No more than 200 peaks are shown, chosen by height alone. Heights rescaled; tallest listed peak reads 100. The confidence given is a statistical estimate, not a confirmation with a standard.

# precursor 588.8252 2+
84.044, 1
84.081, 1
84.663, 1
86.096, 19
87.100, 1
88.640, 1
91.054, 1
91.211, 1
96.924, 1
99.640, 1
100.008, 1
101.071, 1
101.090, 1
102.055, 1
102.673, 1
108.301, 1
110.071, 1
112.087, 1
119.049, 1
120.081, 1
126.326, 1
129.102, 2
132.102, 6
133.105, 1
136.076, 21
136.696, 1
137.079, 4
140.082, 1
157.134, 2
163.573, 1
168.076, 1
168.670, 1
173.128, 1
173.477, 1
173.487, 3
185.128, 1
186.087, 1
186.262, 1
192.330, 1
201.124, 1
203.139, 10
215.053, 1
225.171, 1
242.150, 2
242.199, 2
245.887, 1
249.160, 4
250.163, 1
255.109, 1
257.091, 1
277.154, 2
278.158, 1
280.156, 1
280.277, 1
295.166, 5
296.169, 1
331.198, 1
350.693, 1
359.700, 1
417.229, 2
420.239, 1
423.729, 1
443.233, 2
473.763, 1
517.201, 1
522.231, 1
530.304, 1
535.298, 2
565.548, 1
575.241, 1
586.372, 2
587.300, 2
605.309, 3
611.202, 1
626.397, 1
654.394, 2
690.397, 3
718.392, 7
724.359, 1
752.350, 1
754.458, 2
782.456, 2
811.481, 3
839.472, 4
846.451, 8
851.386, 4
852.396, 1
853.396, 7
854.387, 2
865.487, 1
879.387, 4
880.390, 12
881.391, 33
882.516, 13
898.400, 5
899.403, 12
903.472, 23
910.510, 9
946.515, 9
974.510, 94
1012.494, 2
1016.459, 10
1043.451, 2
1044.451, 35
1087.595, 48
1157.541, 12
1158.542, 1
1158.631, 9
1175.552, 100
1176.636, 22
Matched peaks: 84.044 Q-NH3 immonium, 86.096 L/I immonium, 87.100 L/I immonium 13C, 101.071 Q immonium, 112.087 R-NH3 immonium, 185.128 y2-H2O, 203.139 y2, 242.150 internal-GAL, 242.199 a2, 331.198 y4, 350.693 b6-H2O²⁺, 359.700 b6²⁺, 417.229 b3, 423.729 b7²⁺, 443.233 b8-H2O²⁺, 535.298 b10-H2O²⁺, 605.309 b5, 654.394 b6-CH4SO, 690.397 a6, 718.392 b6, 782.456 b7-CH4SO, 839.472 b8-CH4SO, 846.451 b7, 903.472 b8, 910.510 b9-CH4SO, 946.515 a9, 974.510 b9, 1087.595 b10, 1176.636 prec
ID: RIM[Oxidation]STLQGALA
Confidence: very strong
Runners-up: none
PTMs: oxidation on M3 | Elemental formula: C49H89N15O16S | Matched intensity: 44% | Cleavages seen: 7 of 10 | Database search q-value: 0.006 | Protein's organism: Homo sapiens | Observed mass: 1175.636 Da | Residues whose order the peaks leave open: R1-M3, S4-T5

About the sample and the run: The specimen is from Homo sapiens. Sample details: run type: fraction series; strain: SK-N-MC expressing HLA-A*02:01; material: cells; health: Ewing sarcoma; treatment: untreated; extract: HLA class I peptides (bb7.2 immunoprecipitation); fraction: 7. The samples were not digested with a protease. Tandem mass spectra were obtained on Orbitrap Fusion.